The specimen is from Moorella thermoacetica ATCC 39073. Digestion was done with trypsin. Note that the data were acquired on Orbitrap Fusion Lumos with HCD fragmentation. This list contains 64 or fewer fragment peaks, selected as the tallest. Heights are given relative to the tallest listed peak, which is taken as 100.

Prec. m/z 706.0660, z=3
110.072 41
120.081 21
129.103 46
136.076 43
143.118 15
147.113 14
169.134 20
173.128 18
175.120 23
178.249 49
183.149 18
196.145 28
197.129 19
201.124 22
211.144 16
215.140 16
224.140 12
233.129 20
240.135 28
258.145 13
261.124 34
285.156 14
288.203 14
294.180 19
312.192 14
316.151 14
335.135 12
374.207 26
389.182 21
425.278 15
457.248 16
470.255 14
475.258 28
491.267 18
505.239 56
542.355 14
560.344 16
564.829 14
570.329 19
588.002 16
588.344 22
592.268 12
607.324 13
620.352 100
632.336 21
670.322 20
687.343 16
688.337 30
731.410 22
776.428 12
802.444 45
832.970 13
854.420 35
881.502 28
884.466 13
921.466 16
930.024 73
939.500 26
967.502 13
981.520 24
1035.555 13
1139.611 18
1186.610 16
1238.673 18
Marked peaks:
mz,ion
620.352,y17+++
930.024,y17++
802.444,y7+
110.072,imm(H)
240.135,b2-H2O+
881.502,y16++
939.500,y8+
175.120,y1+
731.410,y6+
632.336,y5+
1238.673,y11+
1139.611,y10+
588.002,y16+++
470.255,y8++
288.203,y2+
1035.555,y9-NH3+
258.145,b2+
832.970,y15++
776.428,y14++
Possible sequences:
1. EKPPLELAVSLHAVTNELR	99%
Mods: none | Theoretical neutral mass: 2115.1688 Da | Error: +3.5 ppm | Backbone bonds with an ion: 12 of 18 | Measured neutral mass: 2115.176 Da | Residues whose order the peaks leave open: E1-K2, E6-A8, S10-L11, T15-E17